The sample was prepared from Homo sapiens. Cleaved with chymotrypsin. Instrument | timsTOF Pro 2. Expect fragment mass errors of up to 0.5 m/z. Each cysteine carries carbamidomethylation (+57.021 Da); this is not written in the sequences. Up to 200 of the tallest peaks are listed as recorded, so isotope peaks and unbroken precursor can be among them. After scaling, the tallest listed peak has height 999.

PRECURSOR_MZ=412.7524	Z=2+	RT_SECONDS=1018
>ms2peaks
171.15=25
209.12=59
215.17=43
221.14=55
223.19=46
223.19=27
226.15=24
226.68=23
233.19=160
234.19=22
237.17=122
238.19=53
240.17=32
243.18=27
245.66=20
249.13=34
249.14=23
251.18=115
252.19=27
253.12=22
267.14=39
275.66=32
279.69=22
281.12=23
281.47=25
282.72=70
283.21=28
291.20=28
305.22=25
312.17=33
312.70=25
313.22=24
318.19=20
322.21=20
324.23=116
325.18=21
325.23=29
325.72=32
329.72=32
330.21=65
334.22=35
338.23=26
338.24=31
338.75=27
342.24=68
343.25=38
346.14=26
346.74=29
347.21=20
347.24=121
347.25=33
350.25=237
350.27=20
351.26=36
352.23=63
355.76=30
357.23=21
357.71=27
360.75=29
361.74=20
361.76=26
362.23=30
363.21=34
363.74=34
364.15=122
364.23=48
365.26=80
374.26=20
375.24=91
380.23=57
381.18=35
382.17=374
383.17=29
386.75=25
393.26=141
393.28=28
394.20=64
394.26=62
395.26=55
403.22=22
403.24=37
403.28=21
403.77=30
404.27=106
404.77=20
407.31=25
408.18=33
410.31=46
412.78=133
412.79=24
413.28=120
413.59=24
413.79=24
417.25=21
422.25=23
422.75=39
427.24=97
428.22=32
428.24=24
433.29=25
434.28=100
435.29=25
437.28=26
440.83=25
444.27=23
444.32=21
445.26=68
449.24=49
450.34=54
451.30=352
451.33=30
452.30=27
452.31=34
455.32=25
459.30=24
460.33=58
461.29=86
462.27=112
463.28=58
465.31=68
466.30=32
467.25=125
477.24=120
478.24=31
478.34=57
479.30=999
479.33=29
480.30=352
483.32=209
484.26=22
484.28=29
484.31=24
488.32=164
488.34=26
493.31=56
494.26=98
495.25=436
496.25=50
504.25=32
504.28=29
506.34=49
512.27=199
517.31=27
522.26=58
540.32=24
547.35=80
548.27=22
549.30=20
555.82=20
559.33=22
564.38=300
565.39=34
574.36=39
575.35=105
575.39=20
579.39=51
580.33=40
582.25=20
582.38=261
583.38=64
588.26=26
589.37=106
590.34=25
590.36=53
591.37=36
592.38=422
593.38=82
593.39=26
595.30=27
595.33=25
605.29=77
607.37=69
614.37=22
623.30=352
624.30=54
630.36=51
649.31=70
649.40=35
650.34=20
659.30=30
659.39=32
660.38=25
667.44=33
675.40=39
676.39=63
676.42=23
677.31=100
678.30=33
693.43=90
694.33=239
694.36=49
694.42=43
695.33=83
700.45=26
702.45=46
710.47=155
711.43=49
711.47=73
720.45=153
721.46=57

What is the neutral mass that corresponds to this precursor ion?
823.490 Da, from (m/z − 1.00728) × 2.

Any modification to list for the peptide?
None to report.

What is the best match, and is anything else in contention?
NKVHITL
Reliability: 99%

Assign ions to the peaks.
y2 (233.19), y4 (483.32), y5 (582.38), y6 (710.47), b2 (243.18), b3 (342.24), b4 (479.30), b5 (592.38), b6 (693.43), b2-NH3 (226.15), b3-H2O (324.23), b4-H2O (461.29), b4-NH3 (462.27), b5-NH3 (575.35), y4 isotope (484.26), y5 isotope (583.38), b5 isotope (593.38), y6 isotope (711.43)

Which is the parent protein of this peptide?
Pterin-4-alpha-carbinolamine dehydratase (PCBD1, P61457), residues 71 to 77.

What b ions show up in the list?
b2, b3, b4, b5 and b6.

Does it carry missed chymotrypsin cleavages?
It has none.